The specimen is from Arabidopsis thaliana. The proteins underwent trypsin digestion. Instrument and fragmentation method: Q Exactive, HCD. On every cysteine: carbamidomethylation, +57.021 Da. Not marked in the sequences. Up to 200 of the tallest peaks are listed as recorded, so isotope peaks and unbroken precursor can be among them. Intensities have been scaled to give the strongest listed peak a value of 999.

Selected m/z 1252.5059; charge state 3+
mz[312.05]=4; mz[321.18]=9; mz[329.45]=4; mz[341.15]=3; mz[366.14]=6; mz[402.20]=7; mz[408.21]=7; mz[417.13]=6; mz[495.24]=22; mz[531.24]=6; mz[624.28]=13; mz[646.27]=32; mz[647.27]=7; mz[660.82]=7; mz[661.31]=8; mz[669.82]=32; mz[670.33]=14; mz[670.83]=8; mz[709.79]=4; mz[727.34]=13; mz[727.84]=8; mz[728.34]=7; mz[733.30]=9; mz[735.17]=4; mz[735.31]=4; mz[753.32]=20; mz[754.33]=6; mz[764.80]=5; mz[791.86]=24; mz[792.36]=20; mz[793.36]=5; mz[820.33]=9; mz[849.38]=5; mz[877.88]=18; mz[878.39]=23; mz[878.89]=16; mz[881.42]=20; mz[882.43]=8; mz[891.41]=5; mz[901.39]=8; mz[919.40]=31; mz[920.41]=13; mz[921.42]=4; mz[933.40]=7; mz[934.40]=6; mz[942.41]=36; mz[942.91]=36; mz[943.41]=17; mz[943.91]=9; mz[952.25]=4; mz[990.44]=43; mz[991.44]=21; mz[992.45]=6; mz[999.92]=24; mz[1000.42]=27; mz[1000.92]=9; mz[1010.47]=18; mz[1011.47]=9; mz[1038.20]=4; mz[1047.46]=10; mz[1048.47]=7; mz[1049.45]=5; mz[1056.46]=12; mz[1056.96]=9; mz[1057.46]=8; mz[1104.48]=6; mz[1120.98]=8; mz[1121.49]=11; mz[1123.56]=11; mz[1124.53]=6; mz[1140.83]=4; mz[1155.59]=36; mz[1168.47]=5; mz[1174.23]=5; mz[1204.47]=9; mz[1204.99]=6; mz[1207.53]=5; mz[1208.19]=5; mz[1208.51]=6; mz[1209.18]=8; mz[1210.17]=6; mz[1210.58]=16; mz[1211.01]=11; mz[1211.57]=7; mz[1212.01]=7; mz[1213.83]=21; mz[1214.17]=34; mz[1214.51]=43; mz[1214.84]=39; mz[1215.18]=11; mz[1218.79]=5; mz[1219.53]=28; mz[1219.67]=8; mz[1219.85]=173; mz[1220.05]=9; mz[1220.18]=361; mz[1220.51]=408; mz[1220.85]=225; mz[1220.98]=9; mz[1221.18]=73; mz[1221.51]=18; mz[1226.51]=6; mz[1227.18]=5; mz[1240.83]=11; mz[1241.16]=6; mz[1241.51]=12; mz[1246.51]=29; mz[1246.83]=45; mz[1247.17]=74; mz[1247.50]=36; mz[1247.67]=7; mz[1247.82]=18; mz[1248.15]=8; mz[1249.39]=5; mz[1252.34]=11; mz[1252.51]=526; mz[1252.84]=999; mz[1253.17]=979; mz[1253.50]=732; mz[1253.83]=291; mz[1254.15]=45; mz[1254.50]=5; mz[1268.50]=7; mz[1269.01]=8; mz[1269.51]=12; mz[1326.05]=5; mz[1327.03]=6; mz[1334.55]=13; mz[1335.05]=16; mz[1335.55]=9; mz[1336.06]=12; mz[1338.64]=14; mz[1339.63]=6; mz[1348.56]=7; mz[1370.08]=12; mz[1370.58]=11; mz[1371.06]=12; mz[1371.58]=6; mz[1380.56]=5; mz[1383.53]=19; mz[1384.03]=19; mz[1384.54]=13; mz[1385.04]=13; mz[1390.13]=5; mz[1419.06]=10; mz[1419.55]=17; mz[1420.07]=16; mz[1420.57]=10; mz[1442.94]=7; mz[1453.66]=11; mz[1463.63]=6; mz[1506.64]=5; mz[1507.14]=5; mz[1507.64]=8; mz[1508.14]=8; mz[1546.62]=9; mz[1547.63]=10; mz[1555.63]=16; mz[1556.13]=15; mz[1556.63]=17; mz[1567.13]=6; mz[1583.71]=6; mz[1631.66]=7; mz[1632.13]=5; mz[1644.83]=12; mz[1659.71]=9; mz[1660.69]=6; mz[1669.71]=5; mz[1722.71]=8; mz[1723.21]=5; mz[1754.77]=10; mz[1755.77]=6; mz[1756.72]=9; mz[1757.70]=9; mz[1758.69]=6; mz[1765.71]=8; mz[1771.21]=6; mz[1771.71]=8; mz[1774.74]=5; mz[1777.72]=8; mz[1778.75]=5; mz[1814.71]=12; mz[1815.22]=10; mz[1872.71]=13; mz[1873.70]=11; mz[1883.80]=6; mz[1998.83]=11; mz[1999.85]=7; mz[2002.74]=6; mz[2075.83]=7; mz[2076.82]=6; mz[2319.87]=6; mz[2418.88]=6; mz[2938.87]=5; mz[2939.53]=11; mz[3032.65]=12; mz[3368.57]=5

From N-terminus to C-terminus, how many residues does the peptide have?
The peptide has 35 residues.

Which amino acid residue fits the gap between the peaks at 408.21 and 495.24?
The spacing of 87.03 matches serine (S), whose residue mass is 87.03.

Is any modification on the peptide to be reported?
Yes, as follows: phosphorylation on S15.

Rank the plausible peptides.
KSGEEDSSVAGGDES[Phospho]EIDEGDEDQSLEKEESSSSK, probability 0.99

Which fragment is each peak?
321.18 y3, 402.20 b4, 408.21 y4, 417.13 int. DEGD, 495.24 y5, 531.24 b5, 624.28 y6, 646.27 b6, 647.27 b6 isotope, 660.82 y12-H2O 2+, 661.31 y12-NH3 2+, 669.82 y12 2+, 670.33 y12 2+ isotope, 670.83 y12 2+ 2nd isotope, 727.34 y13 2+, 727.84 y13 2+ isotope, 728.34 y13 2+ 2nd isotope, 733.30 b7, 735.31 y7-H2O, 753.32 y7, 754.33 y7 isotope, 791.86 y14 2+, 792.36 y14 2+ isotope, 820.33 b8, 849.38 y15 2+, 877.88 y16 2+, 878.39 y16 2+ isotope, 878.89 y16 2+ 2nd isotope, 881.42 y8, 882.43 y8 isotope, 891.41 a9, 901.39 b9-H2O, 919.40 b9, 920.41 b9 isotope, 921.42 b9 2nd isotope, 933.40 y17-H2O 2+, 942.41 y17 2+, 942.91 y17 2+ isotope, 943.41 y17 2+ 2nd isotope, 943.91 y17 2+ 3rd isotope, 990.44 b10, 991.44 b10 isotope, 992.45 b10 2nd isotope, 999.92 y18 2+, 1000.42 y18 2+ isotope, 1000.92 y18 2+ 2nd isotope, 1010.47 y9, 1011.47 y9 isotope, 1047.46 b11, 1048.47 b11 isotope, 1056.46 y19 2+, 1056.96 y19 2+ isotope, 1057.46 y19 2+ 2nd isotope, 1104.48 b12, 1120.98 y20 2+, 1121.49 y20 2+ isotope, 1123.56 y10, 1210.58 y11, 1211.57 y11 isotope, 1219.53 b13, 1219.85 prec-H3PO4 3+, 1220.18 prec-H3PO4 3+ isotope, 1220.51 prec-H3PO4 3+ 2nd isotope, 1220.85 prec-H3PO4 3+ 3rd isotope, 1246.51 prec-H2O 3+, 1246.83 prec-H2O 3+ isotope, 1247.17 prec-H2O 3+ 2nd isotope, 1247.50 prec-H2O 3+ 3rd isotope, 1252.51 prec 3+, 1252.84 prec 3+ isotope, 1253.17 prec 3+ 2nd isotope, 1253.50 prec 3+ 3rd isotope, 1334.55 y25-H3PO4 2+, 1335.05 y25-H3PO4 2+ isotope, 1335.55 y25-H3PO4 2+ 2nd isotope, 1336.06 y25-H3PO4 2+ 3rd isotope, 1338.64 y12, 1348.56 b14, 1370.08 y26-H3PO4 2+, 1370.58 y26-H3PO4 2+ isotope, 1383.53 y25 2+, 1384.03 y25 2+ isotope, 1419.06 y26 2+, 1419.55 y26 2+ isotope, 1453.66 y13, 1506.64 y29-H3PO4 2+, 1507.14 y29-H3PO4 2+ isotope, 1507.64 y29-H3PO4 2+ 2nd isotope, 1508.14 y29-H3PO4 2+ 3rd isotope, 1546.62 b16-H3PO4, 1547.63 b16-H3PO4 isotope, 1555.63 y29 2+, 1556.13 y29 2+ isotope, 1556.63 y29 2+ 2nd isotope, 1659.71 b17-H3PO4, 1754.77 y16, 1755.77 y16 isotope, 1757.70 b17, 1774.74 b18-H3PO4, 1872.71 b18, 1873.70 b18 isotope, 1883.80 y17, 1998.83 y18, 1999.85 y18 isotope, 2075.83 b21-H3PO4, 2319.87 b23-H3PO4

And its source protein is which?
GDP-Man:Man(1)GlcNAc(2)-PP-Dol alpha-1,3-mannosyltransferase (AN1_LOCUS6924, A0A654EQE2), residues 150 to 184; it is shared, with other genes numbering 4.

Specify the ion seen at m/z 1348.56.
Assignment for m/z 1348.56: b14, i.e. the first 14 residues (KSGEEDSSVAGGDE), charge 1+.

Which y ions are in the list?
y3, y4, y5, y6, y7, y8, y9, y10, y11, y12, y13, y14, y15, y16, y17, y18, y19, y20, y25, y26 and y29.